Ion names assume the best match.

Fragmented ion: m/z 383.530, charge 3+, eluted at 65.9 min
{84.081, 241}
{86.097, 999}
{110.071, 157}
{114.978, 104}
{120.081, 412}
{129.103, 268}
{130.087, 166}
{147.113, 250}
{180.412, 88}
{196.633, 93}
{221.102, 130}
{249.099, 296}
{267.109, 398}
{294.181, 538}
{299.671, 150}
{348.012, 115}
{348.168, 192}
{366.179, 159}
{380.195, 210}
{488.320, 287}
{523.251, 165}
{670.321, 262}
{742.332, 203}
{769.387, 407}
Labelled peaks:
147.113 → y1 +K
294.181 → y2 +F
523.251 → y4 +ND
670.321 → y5 +F
769.387 → y6 +V
380.195 → b3 +IEH
129.103 → y1-H2O
130.087 → y1-NH3
249.099 → internal-EH-H2O
267.109 → internal-EH
348.168 → internal-EHV-H2O
366.179 → internal-EHV
84.081 → K-NH3 immonium
86.097 → L/I immonium
110.071 → H immonium
120.081 → F immonium
First choice: IEHVFNDFK [almost certain, 99%]
Mods: none; Elemental formula: C54H77N13O15; Bonds covered: 5 of 8

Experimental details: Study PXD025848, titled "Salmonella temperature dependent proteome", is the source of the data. The sample under study is from Salmonella enterica subsp. enterica serovar Typhimurium str. 14028S. Sample details: strain: 14028s (NCTC 12023); genotype: wild type; material: whole cell lysate; treatment: growth temperature 20 °C; medium: LB medium. enzyme=trypsin. The instrument in this experiment was Q Exactive.